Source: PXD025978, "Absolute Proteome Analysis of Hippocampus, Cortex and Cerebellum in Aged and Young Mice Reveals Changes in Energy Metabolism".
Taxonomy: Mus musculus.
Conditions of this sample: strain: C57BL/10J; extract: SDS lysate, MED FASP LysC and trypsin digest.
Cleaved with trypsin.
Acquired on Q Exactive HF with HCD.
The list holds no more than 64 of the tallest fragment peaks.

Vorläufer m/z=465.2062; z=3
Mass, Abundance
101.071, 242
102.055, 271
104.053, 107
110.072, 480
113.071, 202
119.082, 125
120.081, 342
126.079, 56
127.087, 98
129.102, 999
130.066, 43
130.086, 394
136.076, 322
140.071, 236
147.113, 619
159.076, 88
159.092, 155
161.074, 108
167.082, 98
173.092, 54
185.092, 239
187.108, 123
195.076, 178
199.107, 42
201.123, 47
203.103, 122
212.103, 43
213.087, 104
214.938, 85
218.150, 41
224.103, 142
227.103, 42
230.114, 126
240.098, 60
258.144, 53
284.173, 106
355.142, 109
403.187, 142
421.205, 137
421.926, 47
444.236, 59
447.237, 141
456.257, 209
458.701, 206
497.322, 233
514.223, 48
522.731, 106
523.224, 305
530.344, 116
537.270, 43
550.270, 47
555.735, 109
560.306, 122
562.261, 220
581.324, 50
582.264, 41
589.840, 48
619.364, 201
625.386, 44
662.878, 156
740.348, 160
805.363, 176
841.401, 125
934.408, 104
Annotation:
129.102: y1-H2O
147.113: y1
110.072: imm(H)
130.086: y1-NH3
136.076: imm(Y)
523.224: y8-NH3^2
102.055: a1
101.071: imm(Q)
562.261: y4
458.701: y7-H2O^2
805.363: y6
159.092: imm(W)
403.187: y6^2
447.237: y3
203.103: a2
284.173: y2
522.731: y8-H2O^2
934.408: y7
213.087: b2-H2O
582.264: y9^2
Suggested sequence: ETTQEGWDYHK
Conf.: very high
Source protein: A-kinase anchor protein SPHKAP (Sphkap, Q6NSW3)
Position in protein: 249-259
Order not fixed by the main ion series: E1-T2, T3-Q4, G6-W7